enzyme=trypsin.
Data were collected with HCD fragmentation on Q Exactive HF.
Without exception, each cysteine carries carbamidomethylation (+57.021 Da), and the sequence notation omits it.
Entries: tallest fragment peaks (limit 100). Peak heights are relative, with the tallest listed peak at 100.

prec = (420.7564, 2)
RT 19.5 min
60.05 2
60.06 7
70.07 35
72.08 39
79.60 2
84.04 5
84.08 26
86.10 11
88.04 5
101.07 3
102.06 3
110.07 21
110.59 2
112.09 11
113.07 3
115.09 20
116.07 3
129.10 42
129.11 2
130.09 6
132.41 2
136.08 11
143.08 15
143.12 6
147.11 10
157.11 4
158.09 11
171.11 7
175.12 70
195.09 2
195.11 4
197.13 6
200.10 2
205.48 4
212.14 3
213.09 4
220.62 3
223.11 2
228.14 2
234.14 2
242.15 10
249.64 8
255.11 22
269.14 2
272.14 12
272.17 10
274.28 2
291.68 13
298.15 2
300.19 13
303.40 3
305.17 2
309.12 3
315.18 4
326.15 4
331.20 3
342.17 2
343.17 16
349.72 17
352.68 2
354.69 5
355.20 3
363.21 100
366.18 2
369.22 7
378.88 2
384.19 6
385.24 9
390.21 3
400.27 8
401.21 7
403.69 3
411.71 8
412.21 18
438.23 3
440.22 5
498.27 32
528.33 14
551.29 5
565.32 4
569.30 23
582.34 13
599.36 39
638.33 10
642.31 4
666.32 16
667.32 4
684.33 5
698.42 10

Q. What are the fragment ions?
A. 175.12 -> y1; 272.17 -> y2; 400.27 -> y3; 528.33 -> y4; 599.36 -> y5; 300.19 -> y5 2+; 698.42 -> y6; 349.72 -> y6 2+; 385.24 -> y7 2+; 143.08 -> b2; 242.15 -> b3; 157.11 -> y1-H2O; 158.09 -> y1-NH3; 582.34 -> y5-NH3; 115.09 -> a2; 70.07 -> imm(P); 72.08 -> imm(V); 84.04 -> imm(Q-NH3); 84.08 -> imm(K-NH3); 101.07 -> imm(Q); 112.09 -> imm(R-NH3); 129.11 -> imm(R)

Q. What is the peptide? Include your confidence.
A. AAVAQKPR
Certainty: confident, 99%
Also possible: none found